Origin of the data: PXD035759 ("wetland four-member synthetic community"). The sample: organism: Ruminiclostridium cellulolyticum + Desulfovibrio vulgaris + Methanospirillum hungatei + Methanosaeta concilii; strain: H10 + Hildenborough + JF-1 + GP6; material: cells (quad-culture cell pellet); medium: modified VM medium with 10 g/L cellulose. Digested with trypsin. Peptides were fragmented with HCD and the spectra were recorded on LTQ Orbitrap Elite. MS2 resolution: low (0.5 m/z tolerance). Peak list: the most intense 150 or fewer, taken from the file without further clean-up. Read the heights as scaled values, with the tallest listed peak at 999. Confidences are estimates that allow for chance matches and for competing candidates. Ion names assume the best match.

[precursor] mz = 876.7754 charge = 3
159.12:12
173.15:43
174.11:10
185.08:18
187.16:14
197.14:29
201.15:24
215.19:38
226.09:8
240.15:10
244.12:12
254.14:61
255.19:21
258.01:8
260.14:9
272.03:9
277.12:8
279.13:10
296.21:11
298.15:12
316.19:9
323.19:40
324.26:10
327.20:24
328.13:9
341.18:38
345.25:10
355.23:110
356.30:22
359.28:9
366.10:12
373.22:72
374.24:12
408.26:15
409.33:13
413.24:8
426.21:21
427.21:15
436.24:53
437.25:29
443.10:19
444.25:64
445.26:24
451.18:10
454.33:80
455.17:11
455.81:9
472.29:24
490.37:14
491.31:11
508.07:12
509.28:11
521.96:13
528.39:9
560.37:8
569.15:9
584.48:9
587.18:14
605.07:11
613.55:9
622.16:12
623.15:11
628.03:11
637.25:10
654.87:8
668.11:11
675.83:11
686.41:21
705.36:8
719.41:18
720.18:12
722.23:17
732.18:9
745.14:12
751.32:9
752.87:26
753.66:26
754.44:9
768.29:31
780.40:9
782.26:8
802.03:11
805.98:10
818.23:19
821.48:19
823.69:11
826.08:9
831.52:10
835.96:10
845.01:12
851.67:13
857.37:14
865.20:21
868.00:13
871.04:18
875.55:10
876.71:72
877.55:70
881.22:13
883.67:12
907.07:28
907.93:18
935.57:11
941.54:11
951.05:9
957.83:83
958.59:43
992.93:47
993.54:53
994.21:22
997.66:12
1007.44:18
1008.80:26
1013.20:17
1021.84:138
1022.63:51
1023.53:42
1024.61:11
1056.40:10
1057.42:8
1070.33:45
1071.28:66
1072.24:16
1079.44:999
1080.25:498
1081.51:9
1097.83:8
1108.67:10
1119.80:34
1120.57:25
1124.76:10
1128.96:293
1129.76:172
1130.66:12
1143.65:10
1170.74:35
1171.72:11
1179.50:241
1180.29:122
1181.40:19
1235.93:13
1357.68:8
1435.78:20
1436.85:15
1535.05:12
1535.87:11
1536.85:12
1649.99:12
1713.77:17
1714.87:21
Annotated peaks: y(4) 444.25, y(6) 686.41, y(15)++ 907.07, y(16)++ 957.83, y(17)++ 992.93, y(18)++ 1021.84, y(19)++ 1079.44, y(20)++ 1128.96, y(20)+++ 752.87, y(21)++ 1179.50, b(4) 373.22, b(5) 472.29, y(4)-H2O 426.21, y(20)-H2O++ 1119.80, b(3)-H2O 254.14, b(4)-H2O 355.23, b(5)-H2O 454.33, b(4)-H2O isotope 356.30, b(4) isotope 374.24, y(4) isotope 445.26, b(5)-H2O isotope 455.17
Matches:
1) GTITVDGATYDVYETTRVNQPSIK, secure
Modified residues: none | Molecular formula: C114H182N30O41 | Monoisotopic mass: 2627.3079 Da | Matched intensity: 45% | Bonds covered: 9 of 23 | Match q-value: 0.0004 | Residues the ladder does not order: G1-I3, Y10-V18, N19-Q20, P21-K24